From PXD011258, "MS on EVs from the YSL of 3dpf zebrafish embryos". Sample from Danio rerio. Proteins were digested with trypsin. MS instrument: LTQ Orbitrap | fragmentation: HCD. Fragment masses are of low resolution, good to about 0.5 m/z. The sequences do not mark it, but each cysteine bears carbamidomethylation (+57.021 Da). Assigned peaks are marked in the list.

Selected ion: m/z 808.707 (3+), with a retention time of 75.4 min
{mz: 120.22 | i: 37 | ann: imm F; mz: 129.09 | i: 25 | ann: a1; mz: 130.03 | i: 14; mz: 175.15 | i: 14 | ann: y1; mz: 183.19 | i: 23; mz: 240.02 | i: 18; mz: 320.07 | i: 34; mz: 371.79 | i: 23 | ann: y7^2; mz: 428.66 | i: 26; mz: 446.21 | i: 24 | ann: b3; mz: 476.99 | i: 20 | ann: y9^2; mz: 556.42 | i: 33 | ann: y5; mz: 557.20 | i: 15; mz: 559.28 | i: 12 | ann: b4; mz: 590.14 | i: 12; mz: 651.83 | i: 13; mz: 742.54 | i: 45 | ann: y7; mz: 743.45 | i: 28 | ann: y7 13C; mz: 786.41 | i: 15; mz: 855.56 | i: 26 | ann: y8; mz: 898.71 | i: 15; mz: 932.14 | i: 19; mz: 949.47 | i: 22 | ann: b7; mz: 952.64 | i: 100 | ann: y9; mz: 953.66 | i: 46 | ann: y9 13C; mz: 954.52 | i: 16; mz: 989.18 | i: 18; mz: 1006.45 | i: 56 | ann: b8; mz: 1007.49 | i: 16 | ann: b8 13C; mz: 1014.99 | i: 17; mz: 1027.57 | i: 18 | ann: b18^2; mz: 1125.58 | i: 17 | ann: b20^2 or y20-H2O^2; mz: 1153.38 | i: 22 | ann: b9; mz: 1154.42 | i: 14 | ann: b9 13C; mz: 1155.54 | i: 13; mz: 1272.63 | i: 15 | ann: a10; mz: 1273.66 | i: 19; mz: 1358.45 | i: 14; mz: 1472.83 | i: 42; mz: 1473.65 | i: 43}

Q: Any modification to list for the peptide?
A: The answer is no.

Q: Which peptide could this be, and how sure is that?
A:
#1 RCELCDDGFFGDPLGEKGPVR | 99%

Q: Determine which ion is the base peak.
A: The ion y9 gives the peak at m/z 952.64; it corresponds to the last 9 residues (PLGEKGPVR), charge 1+.

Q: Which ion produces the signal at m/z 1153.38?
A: m/z 1153.38 represents b9, namely the first 9 residues (RCELCDDGF), charge 1+.

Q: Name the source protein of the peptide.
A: Laminin subunit gamma-1 (lamc1, Q1LVF0), residues 787 to 807.